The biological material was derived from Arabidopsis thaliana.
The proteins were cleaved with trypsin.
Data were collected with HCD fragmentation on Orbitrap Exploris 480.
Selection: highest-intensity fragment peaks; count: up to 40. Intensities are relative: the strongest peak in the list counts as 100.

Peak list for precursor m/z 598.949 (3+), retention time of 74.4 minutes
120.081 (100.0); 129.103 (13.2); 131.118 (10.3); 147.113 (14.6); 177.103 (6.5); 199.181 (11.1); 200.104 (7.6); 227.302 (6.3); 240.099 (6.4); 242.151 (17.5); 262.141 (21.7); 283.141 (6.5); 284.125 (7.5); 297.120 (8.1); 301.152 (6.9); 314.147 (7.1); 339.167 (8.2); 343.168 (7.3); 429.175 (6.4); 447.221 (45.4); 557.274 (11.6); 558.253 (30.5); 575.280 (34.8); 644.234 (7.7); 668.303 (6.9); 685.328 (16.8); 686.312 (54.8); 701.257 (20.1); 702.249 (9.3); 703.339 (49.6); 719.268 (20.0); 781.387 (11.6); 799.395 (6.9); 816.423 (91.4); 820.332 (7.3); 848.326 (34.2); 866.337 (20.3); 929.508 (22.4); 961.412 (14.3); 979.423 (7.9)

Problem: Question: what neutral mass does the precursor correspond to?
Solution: In daltons, 1793.825, from (m/z − 1.00728) × 3.

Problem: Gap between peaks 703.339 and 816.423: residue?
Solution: Delta = 113.084; match: leucine or isoleucine (L/I) (residue mass 113.084).

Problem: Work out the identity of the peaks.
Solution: immonium F = 120.081, y1-H2O = 129.103, y1 = 147.113, b2 = 200.104, LQ internal = 242.151, y2 = 262.141, b3-H2O = 283.141, b3-NH3 = 284.125, b3 = 301.152, QQG internal = 314.147, y6-H2O(2+) = 343.168, QGQD internal = 429.175, y4 = 447.221, y5-H2O = 557.274, y5-NH3 = 558.253, y5 = 575.280, b6-H2O = 644.234, y6-H2O = 685.328, y6-NH3 = 686.312, b7-H2O = 701.257, b7-NH3 = 702.249, y6 = 703.339, b7 = 719.268, y7-NH3 = 799.395, y7 = 816.423, b8-H2O = 848.326, b8 = 866.337, y8 = 929.508, b9-H2O = 961.412, b9 = 979.423

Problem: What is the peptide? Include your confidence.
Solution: QATMN[Deamidated]DGFILQQGQDK - fairly high

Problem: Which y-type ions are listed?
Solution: y1, y2, y4, y5, y6, y7 and y8.